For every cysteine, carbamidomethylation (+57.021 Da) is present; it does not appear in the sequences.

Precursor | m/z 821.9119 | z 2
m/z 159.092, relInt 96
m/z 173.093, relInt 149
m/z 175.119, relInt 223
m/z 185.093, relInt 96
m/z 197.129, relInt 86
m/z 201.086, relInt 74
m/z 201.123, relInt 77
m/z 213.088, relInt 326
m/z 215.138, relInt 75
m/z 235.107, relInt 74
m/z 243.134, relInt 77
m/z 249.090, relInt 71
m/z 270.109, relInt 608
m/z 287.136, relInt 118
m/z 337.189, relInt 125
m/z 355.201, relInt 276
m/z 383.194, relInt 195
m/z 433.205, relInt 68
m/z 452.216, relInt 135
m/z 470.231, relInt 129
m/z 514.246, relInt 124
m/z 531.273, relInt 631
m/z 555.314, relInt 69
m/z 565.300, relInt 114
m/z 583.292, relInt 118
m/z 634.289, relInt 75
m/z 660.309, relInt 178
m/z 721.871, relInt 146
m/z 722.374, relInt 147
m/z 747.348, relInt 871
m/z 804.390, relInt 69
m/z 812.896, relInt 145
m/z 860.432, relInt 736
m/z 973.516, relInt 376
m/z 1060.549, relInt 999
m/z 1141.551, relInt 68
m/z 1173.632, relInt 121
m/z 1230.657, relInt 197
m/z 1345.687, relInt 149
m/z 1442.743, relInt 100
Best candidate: EAPDGLSLLSEPVCR
Reliability: confident, 99%
Mods: only the fixed ones | Theoretical neutral mass: 1641.8032 Da | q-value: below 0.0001 | Neutral mass: 1641.809 Da
Fragment assignments:
173.093: a2
175.119: y1
185.093: internal-PD-CO
197.129: internal-PV
201.086: b2
201.123: internal-LS
213.088: internal-PD
270.109: internal-PDG
383.194: internal-PDGL
514.246: y4-NH3
531.273: y4
660.309: y5
721.871: y13²⁺
722.374: y13²⁺ M+1
747.348: y6
860.432: y7
973.516: y8
1060.549: y9
1173.632: y10
1230.657: y11
1345.687: y12
1442.743: y13

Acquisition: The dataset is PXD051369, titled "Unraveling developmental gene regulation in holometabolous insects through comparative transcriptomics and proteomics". The sample analysed here came from Bombyx mori. Recorded for this sample: material: whole animal; time: pupa, day 3 post-pupation; stage: pupa. Digestion: trypsin. For these measurements the instrument was Orbitrap Exploris 480 and fragmentation was done by HCD.